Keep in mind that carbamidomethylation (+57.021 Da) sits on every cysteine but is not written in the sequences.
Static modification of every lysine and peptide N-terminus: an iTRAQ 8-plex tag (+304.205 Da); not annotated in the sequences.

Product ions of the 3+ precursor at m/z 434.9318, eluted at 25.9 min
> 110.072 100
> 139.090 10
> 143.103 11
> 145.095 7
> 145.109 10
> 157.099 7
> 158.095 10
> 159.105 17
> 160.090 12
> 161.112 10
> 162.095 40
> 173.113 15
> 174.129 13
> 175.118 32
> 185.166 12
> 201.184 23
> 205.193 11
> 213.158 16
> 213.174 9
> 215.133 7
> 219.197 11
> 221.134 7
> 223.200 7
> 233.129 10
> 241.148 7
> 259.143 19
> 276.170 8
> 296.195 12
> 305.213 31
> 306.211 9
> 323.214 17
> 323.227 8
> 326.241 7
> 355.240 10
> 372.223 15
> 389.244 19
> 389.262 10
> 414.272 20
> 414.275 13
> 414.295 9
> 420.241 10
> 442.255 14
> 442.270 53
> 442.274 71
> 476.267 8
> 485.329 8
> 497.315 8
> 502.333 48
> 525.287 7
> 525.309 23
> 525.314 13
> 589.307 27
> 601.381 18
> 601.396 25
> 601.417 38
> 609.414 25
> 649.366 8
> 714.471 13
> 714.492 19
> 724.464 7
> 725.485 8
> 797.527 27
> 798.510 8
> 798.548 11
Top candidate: HM[Oxidation]IVLLTR
Estimated confidence: 0.99
Mods: oxidation on M2; Calculated mass: 1301.7796 Da; Error: -4.6 ppm; Explained intensity: 40%; Bonds covered: 7 of 7; Observed mass: 1301.774 Da
Ion assignments:
110.072	imm(H)
158.095	y1-NH3+
175.118	y1+
259.143	y2-NH3+
276.170	y2+
305.213	whole tag
326.241	int(IVL)
372.223	y3-NH3+
389.244	y3+
414.275	a1+
442.270	b1+
502.333	y4+
525.309	b2-CH4SO+
589.307	b2+
601.396	y5+
714.492	y6+

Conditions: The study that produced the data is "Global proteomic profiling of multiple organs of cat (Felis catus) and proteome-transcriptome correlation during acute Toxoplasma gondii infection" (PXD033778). The biological material was derived from Felis catus. Sample conditions: time: 7 days post-infection. For digestion, trypsin was used. Acquisition was done on TripleTOF 5600.